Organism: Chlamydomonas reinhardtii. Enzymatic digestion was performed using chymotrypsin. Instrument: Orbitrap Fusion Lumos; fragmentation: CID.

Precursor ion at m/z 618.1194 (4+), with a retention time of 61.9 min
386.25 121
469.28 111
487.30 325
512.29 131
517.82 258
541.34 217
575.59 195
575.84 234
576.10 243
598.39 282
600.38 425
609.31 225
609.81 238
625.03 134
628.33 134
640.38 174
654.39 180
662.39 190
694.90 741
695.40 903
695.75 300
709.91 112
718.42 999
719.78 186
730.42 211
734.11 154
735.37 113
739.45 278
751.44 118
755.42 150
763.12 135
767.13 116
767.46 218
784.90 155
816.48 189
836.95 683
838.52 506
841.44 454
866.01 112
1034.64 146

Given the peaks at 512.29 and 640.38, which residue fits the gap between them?
A difference of 128.09 is observed; it matches lysine (K), residue mass 128.09.

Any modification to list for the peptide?
Negative.

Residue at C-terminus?
Phenylalanine [F].

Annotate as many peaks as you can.
718.42 is b14++, 695.40 is y12++ iso1, 694.90 is y12++, 838.52 is y7, 598.39 is b6, 739.45 is y6, 517.82 is y9++, 576.10 is y21++++ iso2, 575.84 is y21++++ iso1, 767.46 is y21+++ iso1, 541.34 is b11++, 575.59 is y21++++, 662.39 is y18+++, 816.48 is b16++, 719.78 is b21+++, 654.39 is b13++, 640.38 is y5, 1034.64 is y9, 512.29 is y4, 751.44 is y13++, 767.13 is y21+++, 709.91 is b14-NH3++, 866.01 is b17++

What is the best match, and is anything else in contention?
GISKVLGKGQLPEQPVVVKAKFF
Estimated confidence: 0.99
Next best: none found